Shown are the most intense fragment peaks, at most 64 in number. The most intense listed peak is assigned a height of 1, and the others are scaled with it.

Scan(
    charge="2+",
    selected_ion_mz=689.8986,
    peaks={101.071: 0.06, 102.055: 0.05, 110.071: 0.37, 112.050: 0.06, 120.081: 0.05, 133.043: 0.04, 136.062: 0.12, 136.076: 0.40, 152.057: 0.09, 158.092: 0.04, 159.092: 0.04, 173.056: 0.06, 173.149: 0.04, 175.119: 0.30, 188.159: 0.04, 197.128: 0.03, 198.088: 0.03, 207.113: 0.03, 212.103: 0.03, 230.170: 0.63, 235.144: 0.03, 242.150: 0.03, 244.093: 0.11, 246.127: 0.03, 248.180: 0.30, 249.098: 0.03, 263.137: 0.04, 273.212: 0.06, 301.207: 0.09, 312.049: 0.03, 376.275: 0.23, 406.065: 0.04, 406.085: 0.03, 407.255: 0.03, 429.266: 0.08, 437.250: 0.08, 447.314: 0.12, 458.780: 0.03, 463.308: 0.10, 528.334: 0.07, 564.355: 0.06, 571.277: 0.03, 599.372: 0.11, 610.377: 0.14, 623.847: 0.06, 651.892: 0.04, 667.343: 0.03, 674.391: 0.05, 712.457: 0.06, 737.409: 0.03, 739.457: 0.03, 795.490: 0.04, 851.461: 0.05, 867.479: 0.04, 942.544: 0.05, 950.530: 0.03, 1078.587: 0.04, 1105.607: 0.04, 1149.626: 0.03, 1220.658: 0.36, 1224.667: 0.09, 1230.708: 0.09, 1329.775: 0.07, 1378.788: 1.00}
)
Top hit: (tmt)-AQVALTEYVR
Est. probability: 0.99
Modifications: a TMT 6/10/11-plex tag on the N-terminus | Precursor error: +0.5 ppm | Share of listed intensity explained: 50% | Backbone bonds with an ion: 8 of 9 | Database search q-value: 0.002 | Protein match: Nuclear receptor subfamily 2 group F member 6 (NR2F6, P10588) | Protein positions: 331-340 | Residues the ladder does not order: T6-E7
Ions assigned:
175.119  y1
437.250  y3
667.343  y5
851.461  y7
950.530  y8
1078.587  y9
301.207  b1
429.266  b2
528.334  b3
599.372  b4
712.457  b5
942.544  b7
1105.607  b8
158.092  y1-NH3
795.490  b6-H2O
273.212  a1
1378.788  precursor
101.071  imm(Q)
102.055  imm(E)
136.076  imm(Y)
230.170  intact tag

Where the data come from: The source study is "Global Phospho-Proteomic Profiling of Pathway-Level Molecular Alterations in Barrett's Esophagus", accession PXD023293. Organism of origin: Homo sapiens. The sample was digested using trypsin. MS/MS acquired on Q Exactive HF-X. Multiply charged fragments may be listed at their singly charged m/z, since the data were charge-deconvoluted.